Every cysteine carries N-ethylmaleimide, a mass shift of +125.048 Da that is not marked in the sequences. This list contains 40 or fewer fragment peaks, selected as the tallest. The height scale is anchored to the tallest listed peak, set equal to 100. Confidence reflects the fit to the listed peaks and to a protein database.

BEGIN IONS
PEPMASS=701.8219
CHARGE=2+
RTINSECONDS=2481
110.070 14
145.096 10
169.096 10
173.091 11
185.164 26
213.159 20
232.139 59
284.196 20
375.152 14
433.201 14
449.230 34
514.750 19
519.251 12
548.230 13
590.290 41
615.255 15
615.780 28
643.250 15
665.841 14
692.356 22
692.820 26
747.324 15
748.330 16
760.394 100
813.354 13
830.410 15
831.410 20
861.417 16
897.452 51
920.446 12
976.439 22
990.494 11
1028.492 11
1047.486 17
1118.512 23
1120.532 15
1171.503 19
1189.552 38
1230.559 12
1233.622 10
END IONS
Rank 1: TASDMHGIAATDGR (near certain, 99%)
Calculated monoisotopic mass: 1401.6307 Da | Precursor error: -1.0 ppm | Cleavages seen: 7 of 13 | Precursor neutral mass: 1401.629 Da | Peptide ends: one end was not made by the enzyme | Order taken from the database: T1-A2, S3-D4, G7-I8, A10-D12, G13-R14
Interpreted peaks:
y8 760.39
y2 232.14
y9 897.45
y6 590.29
y9++ 449.23
y12++ 615.78
prec-H2O++ 692.82
b12 1171.50
y10++ 514.75
b6 643.25
a6 615.26
immonium H 110.07
b4 375.15
b8 813.35
y12 1230.56
y5 519.25
y10 1028.49
b2 173.09
a2 145.10

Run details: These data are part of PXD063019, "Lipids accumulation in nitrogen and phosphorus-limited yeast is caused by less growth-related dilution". Species in the dataset: Yarrowia lipolytica and Rhodotorula toruloides. Sample conditions: strain: IFO0880; material: cells; method: label-free data-dependent acquisition, Orbitrap Fusion Lumos. Proteins were subjected to digestion with trypsin. Fragmented using HCD.